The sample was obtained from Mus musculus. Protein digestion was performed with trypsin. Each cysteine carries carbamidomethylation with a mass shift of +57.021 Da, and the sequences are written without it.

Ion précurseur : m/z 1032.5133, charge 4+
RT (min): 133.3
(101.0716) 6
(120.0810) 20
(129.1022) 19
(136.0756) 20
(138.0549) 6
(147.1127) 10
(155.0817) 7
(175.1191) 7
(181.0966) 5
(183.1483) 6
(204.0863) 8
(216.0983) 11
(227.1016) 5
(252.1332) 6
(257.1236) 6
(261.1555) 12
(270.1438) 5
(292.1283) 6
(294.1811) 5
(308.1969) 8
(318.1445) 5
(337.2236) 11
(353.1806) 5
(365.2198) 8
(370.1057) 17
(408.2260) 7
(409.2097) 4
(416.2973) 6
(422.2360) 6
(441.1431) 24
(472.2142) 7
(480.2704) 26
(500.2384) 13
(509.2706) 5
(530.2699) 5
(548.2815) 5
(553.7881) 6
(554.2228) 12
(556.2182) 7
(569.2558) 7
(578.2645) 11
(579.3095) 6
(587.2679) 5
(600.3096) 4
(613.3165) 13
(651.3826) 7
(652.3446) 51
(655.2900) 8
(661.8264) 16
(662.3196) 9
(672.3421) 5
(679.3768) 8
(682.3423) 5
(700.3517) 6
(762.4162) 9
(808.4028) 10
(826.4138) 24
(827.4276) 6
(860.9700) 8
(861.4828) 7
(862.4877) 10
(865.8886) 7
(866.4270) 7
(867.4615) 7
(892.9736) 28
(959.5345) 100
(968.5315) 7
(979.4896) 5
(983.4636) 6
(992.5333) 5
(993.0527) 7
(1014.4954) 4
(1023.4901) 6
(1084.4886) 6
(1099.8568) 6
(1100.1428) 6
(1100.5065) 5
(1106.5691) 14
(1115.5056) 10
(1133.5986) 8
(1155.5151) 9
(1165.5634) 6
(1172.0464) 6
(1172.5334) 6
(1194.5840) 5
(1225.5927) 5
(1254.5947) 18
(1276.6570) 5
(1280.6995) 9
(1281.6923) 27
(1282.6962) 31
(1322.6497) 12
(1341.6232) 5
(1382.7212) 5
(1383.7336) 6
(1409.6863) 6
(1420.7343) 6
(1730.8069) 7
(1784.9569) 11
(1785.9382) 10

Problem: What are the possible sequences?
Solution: SQQQKPEEEAVSSSQSPTATEIPGPLGSGLM[Oxidation]PPLPFFNK [99%]

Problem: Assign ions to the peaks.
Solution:
mz,ion
101.0716,Q immonium
120.0810,F immonium
129.1022,y1-H2O
147.1127,y1
155.0817,int. PG
216.0983,b2
227.1016,int. PE
252.1332,int. PGP
257.1236,int. QQ
261.1555,y2
270.1438,int. PTA
308.1969,int. PPL
365.2198,int. IPGP
408.2260,y3
422.2360,int. PGPLG
472.2142,b4
480.2704,y8 2+
500.2384,int. PTATE
509.2706,int. PGPLGS
553.7881,y9 2+
569.2558,b10-H2O 2+
578.2645,b10 2+
600.3096,b5
613.3165,int. PTATEI
652.3446,y5
655.2900,int. PEEEAV
662.3196,b12-H2O 2+
808.4028,b7-H2O
826.4138,b7
860.9700,y17-CH4SO 2+
862.4877,y7
865.8886,b16 2+
892.9736,y17 2+
959.5345,y8
1084.4886,b9
1106.5691,y9
1115.5056,b21 2+
1155.5151,b10
1172.0464,b22 2+
1254.5947,b11
1276.6570,y11
1341.6232,b12
1420.7343,y13
1784.9569,y17

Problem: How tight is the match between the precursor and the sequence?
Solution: Against the calculated m/z of 1032.5124, the error is +0.9 ppm.